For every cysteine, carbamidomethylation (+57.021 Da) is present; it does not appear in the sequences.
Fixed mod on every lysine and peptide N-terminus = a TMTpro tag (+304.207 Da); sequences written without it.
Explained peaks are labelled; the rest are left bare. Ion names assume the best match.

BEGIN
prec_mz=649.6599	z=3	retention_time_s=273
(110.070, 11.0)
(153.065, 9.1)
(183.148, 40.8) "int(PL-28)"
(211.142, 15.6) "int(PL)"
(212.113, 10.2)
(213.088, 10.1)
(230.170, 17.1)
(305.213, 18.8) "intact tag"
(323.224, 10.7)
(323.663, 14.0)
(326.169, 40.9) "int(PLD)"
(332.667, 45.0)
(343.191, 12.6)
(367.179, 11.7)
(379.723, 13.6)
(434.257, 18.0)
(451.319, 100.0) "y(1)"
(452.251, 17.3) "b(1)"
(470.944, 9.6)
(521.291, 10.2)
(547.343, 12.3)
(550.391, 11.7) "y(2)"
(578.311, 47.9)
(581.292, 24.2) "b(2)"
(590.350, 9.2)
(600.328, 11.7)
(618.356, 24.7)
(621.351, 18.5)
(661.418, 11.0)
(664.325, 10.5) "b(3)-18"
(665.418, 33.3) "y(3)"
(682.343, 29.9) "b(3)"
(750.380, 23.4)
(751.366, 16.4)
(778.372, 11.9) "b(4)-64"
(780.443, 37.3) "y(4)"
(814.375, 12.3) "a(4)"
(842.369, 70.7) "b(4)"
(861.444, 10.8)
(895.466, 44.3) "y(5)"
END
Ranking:
* M[Oxidation]ETCPLDDDVK - 99%
Formula: C69[13C]14H137N15[15N]4O29S2; Calculated monoisotopic mass: 1945.9622 Da; Explained intensity: 57%; Organism: Homo sapiens; Measured neutral mass: 1945.958 Da

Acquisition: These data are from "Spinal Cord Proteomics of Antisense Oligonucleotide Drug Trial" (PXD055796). The sample was prepared from Homo sapiens. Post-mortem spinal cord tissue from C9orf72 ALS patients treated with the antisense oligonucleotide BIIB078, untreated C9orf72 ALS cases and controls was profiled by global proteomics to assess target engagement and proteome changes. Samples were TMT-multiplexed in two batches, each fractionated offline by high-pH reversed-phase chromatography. Sample details: run type: fraction series; material: spinal cord tissue; extract: high-pH reversed-phase peptide fraction; fraction: 49. Protein cleavage by trypsin. Instrument: Orbitrap Astral, HCD.